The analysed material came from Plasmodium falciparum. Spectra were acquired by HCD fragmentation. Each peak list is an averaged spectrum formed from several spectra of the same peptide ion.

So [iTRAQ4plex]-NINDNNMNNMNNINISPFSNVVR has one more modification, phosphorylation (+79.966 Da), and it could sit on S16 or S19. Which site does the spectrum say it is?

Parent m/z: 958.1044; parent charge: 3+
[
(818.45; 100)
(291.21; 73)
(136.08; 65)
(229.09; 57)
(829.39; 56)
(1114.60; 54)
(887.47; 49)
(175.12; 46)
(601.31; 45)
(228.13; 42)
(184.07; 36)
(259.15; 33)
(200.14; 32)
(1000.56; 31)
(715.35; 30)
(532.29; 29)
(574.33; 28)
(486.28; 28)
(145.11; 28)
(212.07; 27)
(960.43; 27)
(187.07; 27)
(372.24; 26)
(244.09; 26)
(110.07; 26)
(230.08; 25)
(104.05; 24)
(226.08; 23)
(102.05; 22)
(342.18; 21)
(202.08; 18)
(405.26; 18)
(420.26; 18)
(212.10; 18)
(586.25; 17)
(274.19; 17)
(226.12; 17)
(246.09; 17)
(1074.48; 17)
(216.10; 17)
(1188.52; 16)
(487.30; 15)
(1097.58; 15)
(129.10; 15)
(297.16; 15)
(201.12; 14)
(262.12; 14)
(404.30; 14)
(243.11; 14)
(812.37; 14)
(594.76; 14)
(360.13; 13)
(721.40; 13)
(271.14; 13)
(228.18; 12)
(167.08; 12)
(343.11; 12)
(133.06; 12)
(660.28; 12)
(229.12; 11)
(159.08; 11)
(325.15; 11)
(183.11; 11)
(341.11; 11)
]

It is S16, and not S19, that fits y5 at 574.33, y6 at 721.40 and y7 at 818.45. The modification is assigned to S16: [iTRAQ4plex]-NINDNNMNNMNNINIS[Phospho]PFSNVVR.

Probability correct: 0.99
Marked peaks: 104.05 imm(M), 145.11 tag ion, 175.12 y1, 184.07 SN-18 internal, 200.14 IN-28 internal, 202.08 SN internal, 228.13 IN internal, 229.09 NN internal, 230.08 ND internal, 246.09 NM internal, 259.15 b1, 274.19 y2, 342.18 NNI internal, 360.13 NNM internal, 372.24 b2, 486.28 b3, 487.30 y4, 574.33 y5, 601.31 b4, 715.35 b5, 721.40 y6, 812.37 b6-17, 818.45 y7, 829.39 b6, 887.47 y8-98, 960.43 b7, 1000.56 y9-98, 1074.48 b8, 1114.60 y10-98, 1188.52 b9